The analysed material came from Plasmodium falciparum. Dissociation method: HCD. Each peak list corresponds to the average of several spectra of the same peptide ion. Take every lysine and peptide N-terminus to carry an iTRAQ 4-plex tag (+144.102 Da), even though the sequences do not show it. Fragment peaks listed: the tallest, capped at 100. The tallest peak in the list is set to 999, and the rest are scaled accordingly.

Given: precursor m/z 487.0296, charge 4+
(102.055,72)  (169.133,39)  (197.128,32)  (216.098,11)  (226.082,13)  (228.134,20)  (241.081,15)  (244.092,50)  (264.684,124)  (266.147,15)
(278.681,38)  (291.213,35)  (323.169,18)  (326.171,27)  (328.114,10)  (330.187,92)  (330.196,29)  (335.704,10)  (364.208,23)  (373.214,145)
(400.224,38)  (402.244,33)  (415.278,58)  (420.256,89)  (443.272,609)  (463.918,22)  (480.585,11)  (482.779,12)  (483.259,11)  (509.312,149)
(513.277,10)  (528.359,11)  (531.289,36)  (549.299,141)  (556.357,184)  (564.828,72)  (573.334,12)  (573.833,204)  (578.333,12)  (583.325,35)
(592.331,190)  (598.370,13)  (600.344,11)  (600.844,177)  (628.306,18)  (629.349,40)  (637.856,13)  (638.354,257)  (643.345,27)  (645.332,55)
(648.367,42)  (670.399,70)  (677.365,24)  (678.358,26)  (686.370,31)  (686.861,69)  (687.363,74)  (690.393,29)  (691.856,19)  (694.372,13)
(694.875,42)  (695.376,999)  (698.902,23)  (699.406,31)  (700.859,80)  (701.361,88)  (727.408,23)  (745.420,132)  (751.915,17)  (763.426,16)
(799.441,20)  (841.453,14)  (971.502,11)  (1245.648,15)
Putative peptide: GQLINEEKPVEEK, probability 0.99
PTMs: only the fixed ones
Molecular formula: C77[13C]9H145N20[15N]3O27
Calculated mass: 1944.0893 Da
Intensity explained: 85%
Residues the ladder does not order: G1-Q2
Marked peaks: [(102.055, "imm. E"), (169.133, "internal-PV-CO"), (197.128, "internal-PV"), (216.098, "internal-NE-CO"), (226.082, "internal-NE-H2O"), (228.134, "internal-IN"), (244.092, "internal-NE"), (266.147, "y3-H2O^2"), (291.213, "y1"), (326.171, "internal-PVE"), (330.187, "b2"), (364.208, "y5-H2O^2"), (373.214, "y5^2"), (402.244, "y2-H2O"), (415.278, "a3"), (420.256, "y2"), (443.272, "b3"), (463.918, "y9^3"), (509.312, "y6^2"), (528.359, "a4"), (531.289, "y3-H2O"), (549.299, "y3"), (556.357, "b4"), (564.828, "y7-H2O^2"), (573.833, "y7^2"), (592.331, "b8-NH3^2"), (598.370, "internal-EKPV"), (600.844, "b8^2"), (629.349, "y8-H2O^2"), (638.354, "y8^2"), (645.332, "internal-NEEK"), (648.367, "y4"), (670.399, "b5"), (686.370, "y9-H2O^2"), (686.861, "y9-NH3^2"), (687.363, "y9-NH3^2 13C"), (690.393, "b10-NH3^2"), (695.376, "y9^2"), (698.902, "b10^2"), (699.406, "b10^2 13C"), (727.408, "y5-H2O"), (745.420, "y5"), (751.915, "y10^2"), (763.426, "b11^2"), (799.441, "b6")]